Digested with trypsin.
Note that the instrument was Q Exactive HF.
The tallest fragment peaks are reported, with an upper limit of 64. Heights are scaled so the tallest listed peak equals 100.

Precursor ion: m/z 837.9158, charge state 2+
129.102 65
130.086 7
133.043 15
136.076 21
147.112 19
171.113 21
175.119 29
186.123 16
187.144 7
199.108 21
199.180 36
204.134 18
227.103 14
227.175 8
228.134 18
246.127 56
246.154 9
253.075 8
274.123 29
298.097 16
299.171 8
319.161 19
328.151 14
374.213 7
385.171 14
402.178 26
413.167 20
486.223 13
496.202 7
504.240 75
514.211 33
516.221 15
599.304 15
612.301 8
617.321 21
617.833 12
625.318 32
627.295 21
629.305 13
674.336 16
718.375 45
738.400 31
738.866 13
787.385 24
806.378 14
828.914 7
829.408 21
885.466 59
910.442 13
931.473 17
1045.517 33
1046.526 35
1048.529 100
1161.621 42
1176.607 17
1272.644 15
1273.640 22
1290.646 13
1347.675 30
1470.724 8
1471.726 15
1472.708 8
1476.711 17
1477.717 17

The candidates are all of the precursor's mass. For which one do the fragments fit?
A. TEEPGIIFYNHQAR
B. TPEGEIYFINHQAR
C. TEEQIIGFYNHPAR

B, TPEGEIYFINHQAR. Totals of matched b and y ions: 9 for A, 19 for B and 3 for C.

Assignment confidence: very high
Fragment assignments:
y8	1048.529
y7	885.466
y9	1161.621
b5	514.211
y5	625.318
y6	738.400
y11	1347.675
y1	175.119
y13^2	787.385
y10-NH3	1273.640
b2	199.108
a2	171.113
b6	627.295
p-NH3^2	829.408
immonium Y	136.076
int. PEGE	413.167
int. IN	228.134
y12 M+1	1477.717
y12	1476.711
y11^2	674.336
y10-H2O	1272.644
a6	599.304
b4	385.171
b3	328.151
int. PE	227.103
y12^2	738.866
y10	1290.646
y2	246.154
b5-H2O	496.202
y3	374.213
p-H2O^2	828.914
Further peaks fit a co-eluting peptide: C[+57.0215]LQNLNNVTIGQDGK/2 at m/z 837.42, with y1 147.112, y2 204.134, b2 274.123, y3 319.161, b3 402.178, y5 504.240, b4 516.221, y6 617.321, b5 629.305, y7 718.375, y10 1045.517